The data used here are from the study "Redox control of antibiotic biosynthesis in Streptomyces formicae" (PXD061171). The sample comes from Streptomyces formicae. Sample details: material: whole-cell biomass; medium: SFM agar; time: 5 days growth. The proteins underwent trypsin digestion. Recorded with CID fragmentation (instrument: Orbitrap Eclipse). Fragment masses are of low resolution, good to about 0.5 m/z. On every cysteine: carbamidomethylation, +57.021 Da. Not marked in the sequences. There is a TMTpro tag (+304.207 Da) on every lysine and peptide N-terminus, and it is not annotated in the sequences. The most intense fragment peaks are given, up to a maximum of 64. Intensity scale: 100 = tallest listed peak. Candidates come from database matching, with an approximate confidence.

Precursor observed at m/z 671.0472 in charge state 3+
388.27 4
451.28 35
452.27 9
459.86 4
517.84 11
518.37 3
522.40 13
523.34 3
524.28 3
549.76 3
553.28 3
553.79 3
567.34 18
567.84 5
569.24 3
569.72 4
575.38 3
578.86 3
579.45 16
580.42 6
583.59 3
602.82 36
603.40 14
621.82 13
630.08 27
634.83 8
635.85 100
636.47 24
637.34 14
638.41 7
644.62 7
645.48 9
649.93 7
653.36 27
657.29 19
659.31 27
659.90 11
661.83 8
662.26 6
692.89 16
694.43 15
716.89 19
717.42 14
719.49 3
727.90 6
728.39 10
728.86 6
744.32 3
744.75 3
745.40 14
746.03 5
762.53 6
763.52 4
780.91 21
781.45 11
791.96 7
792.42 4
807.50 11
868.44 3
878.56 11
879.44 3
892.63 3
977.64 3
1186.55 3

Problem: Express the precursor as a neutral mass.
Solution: The value is 2010.120 Da, the product of (m/z − 1.00728) and 3.

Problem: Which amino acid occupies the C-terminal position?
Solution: K = lysine.

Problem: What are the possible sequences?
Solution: AYVHAGMVALDGAK (99%)

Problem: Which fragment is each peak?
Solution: y1 (451.28), y2 (522.40), y3 (579.45), y4 (694.43), y5 (807.50), y6 (878.56), y7 (977.64), y9^2 (583.59), b4^2 (388.27), b7^2 (517.84), b8^2 (567.34), b9^2 (602.82), b10^2 (659.31), b11^2 (716.89), b12^2 (745.40), b13^2 (780.91), y12-17^2 or y12-18^2 (728.39), y2 isotope (523.34), y3 isotope (580.42), y6 isotope (879.44)

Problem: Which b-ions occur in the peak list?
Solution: b4, b7, b8, b9, b10, b11, b12 and b13.

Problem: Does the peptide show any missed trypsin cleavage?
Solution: There are none.

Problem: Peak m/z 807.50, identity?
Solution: m/z 807.50 is due to y5, that is, the last 5 residues (LDGAK), charge 1+.

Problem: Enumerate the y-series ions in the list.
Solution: y1, y2, y3, y4, y5, y6, y7 and y9.